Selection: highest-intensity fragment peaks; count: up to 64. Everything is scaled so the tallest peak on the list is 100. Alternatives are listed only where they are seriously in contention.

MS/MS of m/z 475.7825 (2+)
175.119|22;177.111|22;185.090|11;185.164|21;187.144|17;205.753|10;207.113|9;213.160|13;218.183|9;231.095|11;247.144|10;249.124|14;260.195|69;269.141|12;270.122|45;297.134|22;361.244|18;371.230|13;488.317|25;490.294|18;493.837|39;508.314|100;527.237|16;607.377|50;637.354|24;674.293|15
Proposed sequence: ETLVFTIK (99%)
PTMs: none
Molecular formula: C45H75N9O13
Calculated monoisotopic mass: 949.5484 Da
Precursor error: +2.1 ppm
Matched intensity: 51%
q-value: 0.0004
Measured neutral mass: 949.550 Da
Order not shown by the fragments: E1-T2, I7-K8
Peak labels:
260.195	y2
361.244	y3
508.314	y4
607.377	y5
231.095	b2
490.294	y4-H2O
185.164	internal LV-CO
213.160	internal LV
247.144	internal VF
249.124	internal FT

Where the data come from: Organism(s): Pseudomonas aeruginosa PAO1. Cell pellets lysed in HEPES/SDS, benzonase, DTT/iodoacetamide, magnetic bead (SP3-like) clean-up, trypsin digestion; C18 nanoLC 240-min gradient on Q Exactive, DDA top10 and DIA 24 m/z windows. Experimental condition: material: cells; medium: M9 minimal medium; time: 16 h (mid-log phase). Digestion: trypsin. Run on Q Exactive.